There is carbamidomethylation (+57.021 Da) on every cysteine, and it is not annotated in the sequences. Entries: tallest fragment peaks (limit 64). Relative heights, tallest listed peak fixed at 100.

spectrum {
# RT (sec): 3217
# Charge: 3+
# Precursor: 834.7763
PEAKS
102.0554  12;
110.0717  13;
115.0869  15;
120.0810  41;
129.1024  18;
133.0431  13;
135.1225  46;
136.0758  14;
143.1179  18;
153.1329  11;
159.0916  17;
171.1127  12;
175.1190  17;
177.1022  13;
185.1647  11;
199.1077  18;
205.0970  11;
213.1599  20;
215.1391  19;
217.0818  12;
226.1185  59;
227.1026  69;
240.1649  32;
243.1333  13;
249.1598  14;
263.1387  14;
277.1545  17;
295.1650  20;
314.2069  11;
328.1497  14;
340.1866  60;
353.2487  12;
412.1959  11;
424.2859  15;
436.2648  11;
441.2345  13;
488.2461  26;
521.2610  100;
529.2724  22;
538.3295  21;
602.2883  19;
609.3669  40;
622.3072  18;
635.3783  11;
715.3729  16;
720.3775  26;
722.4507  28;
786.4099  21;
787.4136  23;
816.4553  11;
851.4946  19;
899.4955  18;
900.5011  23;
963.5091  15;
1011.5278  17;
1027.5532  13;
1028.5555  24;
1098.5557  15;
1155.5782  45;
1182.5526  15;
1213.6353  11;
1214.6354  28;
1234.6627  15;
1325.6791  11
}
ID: IK(+6)EEGTGIELTGIGSCEIANALSK(+6)
Confidence: 0.99
Formula: C93[13C]12H180N28O39S
Monoisotopic mass: 2501.3086 Da
Matched intensity: 27%
Cleavages seen: 14 of 23
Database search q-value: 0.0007
Source protein: Pregnancy zone protein (Pzp, Q61838)
Residues whose order the peaks leave open: I1-E9, L10-T11
Ions assigned: 102.0554: imm. E, 133.0431: imm. C(cam), 135.1225: y1-H2O, 153.1329: y1, 240.1649: y2, 353.2487: y3, 424.2859: y4, 538.3295: y5, 609.3669: y6, 722.4507: y7, 816.4553: b8-H2O, 851.4946: y8, 963.5091: b9, 1011.5278: y9, 1098.5557: y10, 1155.5782: y11, 1234.6627: b12, 1325.6791: y13

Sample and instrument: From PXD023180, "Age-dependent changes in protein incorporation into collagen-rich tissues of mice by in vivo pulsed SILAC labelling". Species: Mus musculus. Proteins were subjected to digestion with trypsin. Fragmentation was done with HCD.